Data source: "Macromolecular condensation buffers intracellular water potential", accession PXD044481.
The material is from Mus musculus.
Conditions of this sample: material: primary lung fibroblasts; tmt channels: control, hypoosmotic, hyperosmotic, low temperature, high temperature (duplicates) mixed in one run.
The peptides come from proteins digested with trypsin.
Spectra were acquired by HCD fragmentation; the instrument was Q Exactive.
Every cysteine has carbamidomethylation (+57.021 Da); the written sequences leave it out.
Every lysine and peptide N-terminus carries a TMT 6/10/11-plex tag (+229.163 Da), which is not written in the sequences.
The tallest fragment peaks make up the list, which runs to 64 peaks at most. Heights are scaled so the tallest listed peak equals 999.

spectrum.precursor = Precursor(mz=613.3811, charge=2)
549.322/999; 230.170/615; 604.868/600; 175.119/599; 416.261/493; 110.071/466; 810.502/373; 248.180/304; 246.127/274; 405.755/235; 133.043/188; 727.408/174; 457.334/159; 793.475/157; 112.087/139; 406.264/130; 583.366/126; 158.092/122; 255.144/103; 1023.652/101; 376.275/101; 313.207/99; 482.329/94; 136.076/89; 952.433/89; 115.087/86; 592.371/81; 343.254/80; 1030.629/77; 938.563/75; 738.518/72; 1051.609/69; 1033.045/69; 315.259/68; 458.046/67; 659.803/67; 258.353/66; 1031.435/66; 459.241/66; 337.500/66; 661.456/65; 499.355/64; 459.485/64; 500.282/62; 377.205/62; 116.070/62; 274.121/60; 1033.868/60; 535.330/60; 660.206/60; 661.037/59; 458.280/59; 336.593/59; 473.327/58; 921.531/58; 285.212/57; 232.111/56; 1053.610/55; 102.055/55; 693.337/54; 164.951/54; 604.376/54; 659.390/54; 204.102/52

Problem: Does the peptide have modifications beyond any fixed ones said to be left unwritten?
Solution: No.

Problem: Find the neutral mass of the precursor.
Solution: 1224.748 Da; that is (m/z − 1.00728) times 2.

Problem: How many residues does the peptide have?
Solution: 8 amino acid residues.

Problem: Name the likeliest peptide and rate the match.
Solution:
- LRPVDQLR (prob. 0.90)

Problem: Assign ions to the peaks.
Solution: 112.087 = imm(R-NH3); 158.092 = y1-NH3; 175.119 = y1; 230.170 = tag ion; 315.259 = a1; 343.254 = b1; 405.755 = b5++; 416.261 = y3; 482.329 = b2-NH3; 499.355 = b2; 604.376 = parent-H2O++; 604.868 = parent-NH3++; 727.408 = y6; 793.475 = b5-NH3; 810.502 = b5; 921.531 = b6-NH3; 938.563 = b6

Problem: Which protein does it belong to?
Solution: Nuclear pore complex protein Nup155 (Nup155, Q99P88), residues 514 to 521.

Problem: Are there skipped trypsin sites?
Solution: Zero.

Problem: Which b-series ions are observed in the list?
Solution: b1, b2, b5 and b6.

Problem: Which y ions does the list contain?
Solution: y1, y3 and y6.